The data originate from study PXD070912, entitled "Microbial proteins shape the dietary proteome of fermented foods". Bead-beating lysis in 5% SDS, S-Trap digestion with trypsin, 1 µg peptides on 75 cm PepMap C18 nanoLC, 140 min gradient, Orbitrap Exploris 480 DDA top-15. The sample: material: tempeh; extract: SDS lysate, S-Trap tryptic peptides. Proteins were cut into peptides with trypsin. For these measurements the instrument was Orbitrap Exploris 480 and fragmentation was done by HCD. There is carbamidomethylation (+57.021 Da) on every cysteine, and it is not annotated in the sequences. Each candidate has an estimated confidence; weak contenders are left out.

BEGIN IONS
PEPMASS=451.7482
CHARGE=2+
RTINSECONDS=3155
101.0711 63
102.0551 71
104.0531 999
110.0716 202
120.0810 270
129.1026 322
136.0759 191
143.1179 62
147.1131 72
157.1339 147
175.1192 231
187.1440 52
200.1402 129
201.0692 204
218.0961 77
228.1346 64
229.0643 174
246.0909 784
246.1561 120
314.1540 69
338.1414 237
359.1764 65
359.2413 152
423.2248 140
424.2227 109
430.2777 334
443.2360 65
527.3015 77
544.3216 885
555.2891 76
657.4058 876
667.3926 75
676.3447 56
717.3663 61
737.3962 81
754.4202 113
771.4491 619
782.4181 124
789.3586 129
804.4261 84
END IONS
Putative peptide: MNINALAR
Match confidence: very high, 99%
Other candidates: none found
Mass error: +1.6 ppm
Matched intensity: 66%
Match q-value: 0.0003
Termini: one end was not made by the enzyme
Explained peaks:
175.1192 y1+ +R
246.1561 y2+ +A
359.2413 y3+ +L
430.2777 y4+ +A
544.3216 y5+ +N
657.4058 y6+ +I
771.4491 y7+ +N
246.0909 b2+ +MN
359.1764 b3+ +I
754.4202 y7-NH3+
229.0643 b2-NH3+
218.0961 a2+
443.2360 precursor-NH3++
200.1402 internal NI-CO
228.1346 internal NI
104.0531 immonium M